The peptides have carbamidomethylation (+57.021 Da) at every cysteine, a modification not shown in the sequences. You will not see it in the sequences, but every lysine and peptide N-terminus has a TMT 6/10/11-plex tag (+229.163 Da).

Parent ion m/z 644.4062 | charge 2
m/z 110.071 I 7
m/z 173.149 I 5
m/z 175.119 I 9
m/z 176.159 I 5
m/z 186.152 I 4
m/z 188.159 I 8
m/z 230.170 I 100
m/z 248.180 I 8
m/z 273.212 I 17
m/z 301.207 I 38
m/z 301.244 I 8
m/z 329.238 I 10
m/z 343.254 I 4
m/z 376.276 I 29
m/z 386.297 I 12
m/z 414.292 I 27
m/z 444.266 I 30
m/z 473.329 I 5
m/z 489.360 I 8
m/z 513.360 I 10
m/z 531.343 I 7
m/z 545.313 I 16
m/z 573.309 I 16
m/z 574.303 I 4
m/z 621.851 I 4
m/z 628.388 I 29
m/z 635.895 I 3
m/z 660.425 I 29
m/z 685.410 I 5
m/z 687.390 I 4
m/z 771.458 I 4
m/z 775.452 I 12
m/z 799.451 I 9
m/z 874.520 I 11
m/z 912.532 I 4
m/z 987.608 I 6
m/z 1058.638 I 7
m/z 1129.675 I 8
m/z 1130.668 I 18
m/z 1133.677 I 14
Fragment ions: {"y1": 376.276, "y2": 489.360, "y4": 660.425, "y5": 775.452, "y6": 874.520, "y7": 987.608, "b1": 301.207, "b2": 414.292, "b3": 513.360, "b4": 628.388, "b5": 685.410, "b6": 799.451, "b7": 912.532, "a1": 273.212, "a2": 386.297, "a6": 771.458, "prec-17^2": 635.895, "intact tag": 230.170}
What it could be:
- AIVDGNLK, very strong
Modified residues: only the fixed ones | Precursor error: +1.1 ppm | Matched intensity: 64% | Precursor neutral mass: 1286.798 Da | Stretches of unproven order: none

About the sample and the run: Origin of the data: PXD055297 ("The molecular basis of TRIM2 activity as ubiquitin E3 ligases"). Species in the dataset: Homo sapiens and Mus musculus. Sample details: method: TMT isobaric labelling, high pH reversed-phase fractionation, nanoLC-MS/MS DDA; fraction: fraction 11. Protein digestion was performed with trypsin. Fragmentation was carried out by HCD.